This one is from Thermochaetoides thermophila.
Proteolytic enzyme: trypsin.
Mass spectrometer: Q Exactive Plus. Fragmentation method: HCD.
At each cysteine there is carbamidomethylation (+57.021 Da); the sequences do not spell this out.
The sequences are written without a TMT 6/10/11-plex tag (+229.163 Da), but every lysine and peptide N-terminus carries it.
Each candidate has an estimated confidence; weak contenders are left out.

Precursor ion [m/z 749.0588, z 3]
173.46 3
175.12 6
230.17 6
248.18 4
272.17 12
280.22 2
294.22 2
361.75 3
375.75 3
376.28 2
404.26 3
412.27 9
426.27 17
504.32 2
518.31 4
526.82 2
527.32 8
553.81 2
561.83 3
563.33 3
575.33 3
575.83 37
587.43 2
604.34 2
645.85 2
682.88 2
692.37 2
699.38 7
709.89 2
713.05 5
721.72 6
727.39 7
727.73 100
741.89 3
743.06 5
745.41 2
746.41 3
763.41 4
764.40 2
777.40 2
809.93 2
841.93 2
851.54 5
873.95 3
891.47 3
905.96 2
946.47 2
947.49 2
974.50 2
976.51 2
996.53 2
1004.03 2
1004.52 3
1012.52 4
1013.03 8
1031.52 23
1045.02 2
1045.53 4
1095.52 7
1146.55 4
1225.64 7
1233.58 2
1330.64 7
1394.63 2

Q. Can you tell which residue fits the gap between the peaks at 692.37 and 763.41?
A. The step is 71.04; alanine (A) has residue mass 71.04 and matches it.

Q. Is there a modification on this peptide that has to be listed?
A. Yes, the peptide bears deamidation on N6 and oxidation on M8.

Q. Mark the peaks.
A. 727.73 is p-CH4SO+++, 575.83 is b6++, 1031.52 is y9-CH4SO, 426.27 is b3++, 1330.64 is y12-CH4SO, 1095.52 is y9, 175.12 is y1, 230.17 is tag ion, 851.54 is b3, 743.06 is p-H2O+++, 763.41 is y6, 518.31 is b5++, 1146.55 is y10-CH4SO, 563.33 is y4, 375.75 is b2++, 891.47 is y7, 741.89 is b9++, 604.34 is b7++, 692.37 is y5, 294.22 is b1++, 777.40 is b10++, 1394.63 is y12, 974.50 is y8-CH4SO, 1233.58 is y11-CH4SO, 905.96 is b12++, 841.93 is b11++, 587.43 is b1

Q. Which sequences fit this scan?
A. KYTPSN[+0.9840]GM[+15.9949]QAEQFLR
Confidence in the match: near certain
Also possible: nothing close

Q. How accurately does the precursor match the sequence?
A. The error is -3.1 ppm relative to the theoretical m/z of 749.0611.

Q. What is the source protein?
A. Glucoamylase (CTHT_0020730, G0S3E5, Chaetomium thermophilum), residues 454 to 468.

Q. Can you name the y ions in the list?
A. y1, y4, y5, y6, y7, y9 and y12.